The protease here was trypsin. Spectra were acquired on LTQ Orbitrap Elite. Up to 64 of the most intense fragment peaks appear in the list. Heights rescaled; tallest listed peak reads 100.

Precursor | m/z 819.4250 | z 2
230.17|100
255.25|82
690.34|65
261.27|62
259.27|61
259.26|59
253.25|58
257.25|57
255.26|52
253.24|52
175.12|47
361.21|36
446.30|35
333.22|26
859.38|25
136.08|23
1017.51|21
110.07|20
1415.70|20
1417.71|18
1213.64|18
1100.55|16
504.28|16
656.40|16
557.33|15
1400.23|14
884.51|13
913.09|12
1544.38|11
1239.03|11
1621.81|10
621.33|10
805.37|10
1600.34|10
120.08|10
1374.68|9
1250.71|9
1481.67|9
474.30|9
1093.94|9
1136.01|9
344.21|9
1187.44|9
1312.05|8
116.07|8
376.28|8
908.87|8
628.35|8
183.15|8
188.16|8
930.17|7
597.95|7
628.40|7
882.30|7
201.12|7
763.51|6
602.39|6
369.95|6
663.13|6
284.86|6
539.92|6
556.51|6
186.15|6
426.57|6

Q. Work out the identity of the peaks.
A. 175.12 -> y1 | 230.17 -> whole tag | 333.22 -> a1 | 361.21 -> b1 | 446.30 -> a2 | 474.30 -> b2 | 504.28 -> y4 | 557.33 -> b3-CH4SO | 621.33 -> b3 | 656.40 -> b4-CH4SO | 690.34 -> y6 | 805.37 -> y7 | 884.51 -> b6-CH4SO | 1017.51 -> y9 | 1100.55 -> y10-CH4SO | 1213.64 -> y11-CH4SO

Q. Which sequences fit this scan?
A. (+229.16)-MIM(+15.99)VLDGETVER
Chance of being right: 99%

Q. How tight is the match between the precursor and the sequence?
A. The calculated m/z equals 819.4256; accordingly, the error equals -0.8 ppm.

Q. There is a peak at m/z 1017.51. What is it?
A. What appears at m/z 1017.51 is y9, namely the last 9 residues (VLDGETVER), charge 1+.

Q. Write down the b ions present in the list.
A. b1, b2 and b3.